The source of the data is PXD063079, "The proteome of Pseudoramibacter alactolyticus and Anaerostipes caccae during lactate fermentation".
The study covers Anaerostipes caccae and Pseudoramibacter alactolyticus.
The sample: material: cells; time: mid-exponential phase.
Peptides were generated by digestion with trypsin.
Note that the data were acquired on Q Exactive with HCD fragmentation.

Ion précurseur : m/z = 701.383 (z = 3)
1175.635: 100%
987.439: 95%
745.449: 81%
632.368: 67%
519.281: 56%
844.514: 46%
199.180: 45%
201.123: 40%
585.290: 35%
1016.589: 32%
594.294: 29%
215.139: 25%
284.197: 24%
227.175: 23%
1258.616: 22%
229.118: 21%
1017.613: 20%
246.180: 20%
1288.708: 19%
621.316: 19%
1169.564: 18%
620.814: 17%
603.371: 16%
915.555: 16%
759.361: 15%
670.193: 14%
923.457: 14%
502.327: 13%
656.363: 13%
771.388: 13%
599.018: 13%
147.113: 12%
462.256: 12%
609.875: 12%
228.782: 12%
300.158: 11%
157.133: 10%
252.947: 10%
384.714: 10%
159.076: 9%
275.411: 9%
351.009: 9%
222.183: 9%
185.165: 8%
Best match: DLAKDLDTDVTAVLIGSEVK, probability 0.99
PTMs: none; Calculated monoisotopic mass: 2101.1154 Da; Cleavages seen: 13 of 19; From protein: Electron transfer flavoprotein FAD-binding domain protein (etfA, B0M9M9); Taxon: Anaerostipes caccae; Precursor neutral mass: 2101.127 Da
Annotated peaks:
745.449 → y7
632.368 → y6
519.281 → y5
844.514 → y8
199.180 → int. LI-CO
201.123 → a2
585.290 → b11-H2O++
1016.589 → y10
594.294 → b11++
284.197 → int. AVL
227.175 → int. LI
1258.616 → b12
229.118 → b2
246.180 → y2
621.316 → b12-H2O++ M+1
1169.564 → b11-H2O
620.814 → b12-H2O++
915.555 → y9
656.363 → b6
771.388 → b7
147.113 → y1
462.256 → y4
300.158 → b3